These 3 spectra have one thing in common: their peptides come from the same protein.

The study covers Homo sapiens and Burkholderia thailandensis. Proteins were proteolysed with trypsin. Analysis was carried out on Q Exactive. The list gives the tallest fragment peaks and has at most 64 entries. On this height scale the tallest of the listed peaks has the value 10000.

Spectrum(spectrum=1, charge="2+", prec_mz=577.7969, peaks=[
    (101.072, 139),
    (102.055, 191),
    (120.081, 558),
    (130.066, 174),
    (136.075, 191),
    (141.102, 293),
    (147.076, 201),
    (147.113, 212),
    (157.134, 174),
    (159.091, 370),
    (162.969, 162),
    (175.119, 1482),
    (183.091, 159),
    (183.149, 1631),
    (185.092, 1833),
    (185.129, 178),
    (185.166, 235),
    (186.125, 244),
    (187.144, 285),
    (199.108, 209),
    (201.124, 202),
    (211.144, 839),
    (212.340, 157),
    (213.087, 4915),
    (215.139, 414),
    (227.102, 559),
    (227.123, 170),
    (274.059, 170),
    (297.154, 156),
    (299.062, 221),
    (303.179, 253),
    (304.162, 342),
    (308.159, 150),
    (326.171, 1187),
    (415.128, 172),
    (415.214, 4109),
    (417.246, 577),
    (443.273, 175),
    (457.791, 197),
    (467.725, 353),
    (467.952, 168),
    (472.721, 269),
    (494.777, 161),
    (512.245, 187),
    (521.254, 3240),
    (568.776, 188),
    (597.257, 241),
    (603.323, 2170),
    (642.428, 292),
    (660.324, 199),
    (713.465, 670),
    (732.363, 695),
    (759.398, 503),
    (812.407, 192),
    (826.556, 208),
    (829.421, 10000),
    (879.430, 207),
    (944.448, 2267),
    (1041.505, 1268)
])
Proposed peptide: LPDPEWLER
Conf.: almost certain
Ion assignments: y1 +R 175.119 | y2 +E 304.162 | y3 +L 417.246 | y4 +W 603.323 | y5 +E 732.363 | y6 +P 829.421 | y6++ 415.214 | y7 +D 944.448 | y8 +P 1041.505 | y8++ 521.254 | b2 +LP 211.144 | b3 +D 326.171 | y8-H2O++ 512.245 | b3-H2O 308.159 | a2 183.149 | int PD-CO 185.092 | int PE-CO 199.108 | int PD 213.087 | int PE 227.102 | imm E 102.055 | imm W 159.091

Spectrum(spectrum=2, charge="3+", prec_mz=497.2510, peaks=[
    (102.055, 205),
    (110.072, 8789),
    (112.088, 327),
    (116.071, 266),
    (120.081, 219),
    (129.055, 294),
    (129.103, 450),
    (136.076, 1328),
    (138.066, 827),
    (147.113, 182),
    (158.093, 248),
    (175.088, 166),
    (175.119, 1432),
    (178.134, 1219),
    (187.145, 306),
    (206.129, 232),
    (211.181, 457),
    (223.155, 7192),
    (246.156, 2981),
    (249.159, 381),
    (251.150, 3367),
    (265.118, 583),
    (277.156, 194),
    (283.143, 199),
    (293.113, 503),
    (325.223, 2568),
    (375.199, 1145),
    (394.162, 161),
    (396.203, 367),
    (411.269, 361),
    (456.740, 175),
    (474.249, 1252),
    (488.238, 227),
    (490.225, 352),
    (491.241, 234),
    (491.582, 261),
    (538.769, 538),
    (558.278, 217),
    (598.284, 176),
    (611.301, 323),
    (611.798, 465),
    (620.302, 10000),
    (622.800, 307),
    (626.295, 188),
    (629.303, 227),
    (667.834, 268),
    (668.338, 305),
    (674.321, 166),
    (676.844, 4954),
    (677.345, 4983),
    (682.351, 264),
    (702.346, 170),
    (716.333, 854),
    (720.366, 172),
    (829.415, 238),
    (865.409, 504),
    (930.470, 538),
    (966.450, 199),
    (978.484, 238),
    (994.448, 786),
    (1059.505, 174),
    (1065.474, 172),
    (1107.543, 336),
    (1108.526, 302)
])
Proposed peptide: HIYETISRDEAR
Conf.: almost certain
Ion assignments: y1 +R 175.119 | y2 +A 246.156 | y3 +E 375.199 | y4 +D 490.225 | y8++ 474.249 | y9++ +E 538.769 | y10++ +Y 620.302 | y11++ +I 676.844 | b2 +HI 251.150 | b9++ 558.278 | b10++ +E 622.800 | y1-NH3 158.093 | y5-NH3 629.303 | y6-NH3 716.333 | y7-NH3 829.415 | y8-NH3 930.470 | y9-NH3 1059.505 | y10-H2O++ 611.301 | y11-H2O++ 667.834 | b3-H2O 396.203 | b5-H2O 626.295 | a2 223.155 | int IY-CO 249.159 | int YE-CO 265.118 | int IY 277.156 | int YE 293.113 | int YET 394.162 | imm E 102.055 | imm H 110.072 | imm R-NH3 112.088 | imm Y 136.076 | y10-H2O++ isotope 611.798 | y11-H2O++ isotope 668.338 | y11++ isotope 677.345

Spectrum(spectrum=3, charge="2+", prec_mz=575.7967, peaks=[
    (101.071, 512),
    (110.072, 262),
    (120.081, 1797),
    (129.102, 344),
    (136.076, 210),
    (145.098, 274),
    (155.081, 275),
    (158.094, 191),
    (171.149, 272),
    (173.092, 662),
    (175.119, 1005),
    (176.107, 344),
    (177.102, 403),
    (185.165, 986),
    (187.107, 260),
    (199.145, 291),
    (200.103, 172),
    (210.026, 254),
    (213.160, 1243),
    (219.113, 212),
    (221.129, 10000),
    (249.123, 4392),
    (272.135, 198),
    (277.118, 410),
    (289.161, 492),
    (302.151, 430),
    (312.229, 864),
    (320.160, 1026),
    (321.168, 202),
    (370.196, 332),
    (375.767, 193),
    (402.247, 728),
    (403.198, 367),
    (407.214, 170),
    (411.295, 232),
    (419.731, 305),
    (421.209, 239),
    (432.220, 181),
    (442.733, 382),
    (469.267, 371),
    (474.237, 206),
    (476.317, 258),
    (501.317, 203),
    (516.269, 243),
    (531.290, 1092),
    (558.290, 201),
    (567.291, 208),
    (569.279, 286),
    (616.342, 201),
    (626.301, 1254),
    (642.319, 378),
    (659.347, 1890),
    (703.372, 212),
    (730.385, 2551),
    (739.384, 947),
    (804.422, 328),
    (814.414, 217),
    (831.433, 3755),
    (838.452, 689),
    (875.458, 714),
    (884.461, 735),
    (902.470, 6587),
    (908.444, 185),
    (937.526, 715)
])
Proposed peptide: TFATAQELNR
Conf.: almost certain
Ion assignments: y1 +R 175.119 | y2 +N 289.161 | y3 +L 402.247 | y4 +E 531.290 | y5 +Q 659.347 | y6 +A 730.385 | y7 +T 831.433 | y8 +A 902.470 | b2 +TF 249.123 | b3 +A 320.160 | b4 +T 421.209 | y1-NH3 158.094 | y2-NH3 272.135 | y5-NH3 642.319 | y7-NH3 814.414 | y7-H2O++ 407.214 | y8-H2O 884.461 | y8-H2O++ 442.733 | y9-H2O++ 516.269 | b3-H2O 302.151 | b4-H2O 403.198 | b5-H2O 474.237 | a2 221.129 | int AT-CO 145.098 | int AT-H2O 155.081 | int AT 173.092 | int AQ 200.103 | int FA 219.113 | imm Q 101.071 | imm F 120.081

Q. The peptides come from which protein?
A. p-aminobenzoate N-oxygenase AurF family protein (C7S16_3132, A0AAW9D723, Burkholderia thailandensis).

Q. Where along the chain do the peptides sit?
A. HIYETISRDEAR (146-157), LPDPEWLER (219-227), TFATAQELNR (258-267).

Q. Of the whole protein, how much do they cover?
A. 11% of the sequence (31 out of 288 residues).